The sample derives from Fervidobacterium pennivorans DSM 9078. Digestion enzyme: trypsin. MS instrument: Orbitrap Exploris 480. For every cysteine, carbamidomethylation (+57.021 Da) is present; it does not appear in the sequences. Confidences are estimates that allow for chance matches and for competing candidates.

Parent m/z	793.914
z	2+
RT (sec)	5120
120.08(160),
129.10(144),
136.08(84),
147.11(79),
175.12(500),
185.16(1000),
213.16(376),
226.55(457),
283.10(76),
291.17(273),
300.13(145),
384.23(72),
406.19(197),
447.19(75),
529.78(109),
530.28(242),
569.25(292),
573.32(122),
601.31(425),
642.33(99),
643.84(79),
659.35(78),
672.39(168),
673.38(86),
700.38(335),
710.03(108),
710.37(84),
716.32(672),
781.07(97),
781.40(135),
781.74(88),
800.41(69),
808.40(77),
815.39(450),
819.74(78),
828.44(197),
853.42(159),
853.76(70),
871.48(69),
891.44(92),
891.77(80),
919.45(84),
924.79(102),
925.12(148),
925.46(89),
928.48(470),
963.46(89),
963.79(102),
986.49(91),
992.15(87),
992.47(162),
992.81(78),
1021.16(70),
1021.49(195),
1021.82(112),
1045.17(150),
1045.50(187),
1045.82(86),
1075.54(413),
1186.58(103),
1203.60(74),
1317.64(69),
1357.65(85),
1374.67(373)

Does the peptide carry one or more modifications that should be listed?
The answer is no.

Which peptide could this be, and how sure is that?
IVGNQFLVFYDGSK (confidence 99%)

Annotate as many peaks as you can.
| m/z | ion |
|---|---|
| 120.08 | immonium F |
| 129.10 | y1-18 |
| 136.08 | immonium Y |
| 147.11 | y1 |
| 185.16 | a2 |
| 213.16 | b2 |
| 291.17 | y3 |
| 300.13 | int GNQ |
| 384.23 | b4 |
| 406.19 | y4 |
| 447.19 | int GNQF |
| 569.25 | y5 |
| 642.33 | b6-17 |
| 659.35 | b6 |
| 716.32 | y6 |
| 815.39 | y7 |
| 928.48 | y8 |
| 1075.54 | y9 |
| 1186.58 | y10-17 |
| 1203.60 | y10 |
| 1317.64 | y11 |
| 1357.65 | y12-17 |
| 1374.67 | y12 |

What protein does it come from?
Metal-dependent hydrolase related to alanyl-tRNA synthetase HxxxH domain protein (Ferpe_0979, H9UC46), residues 307 to 320.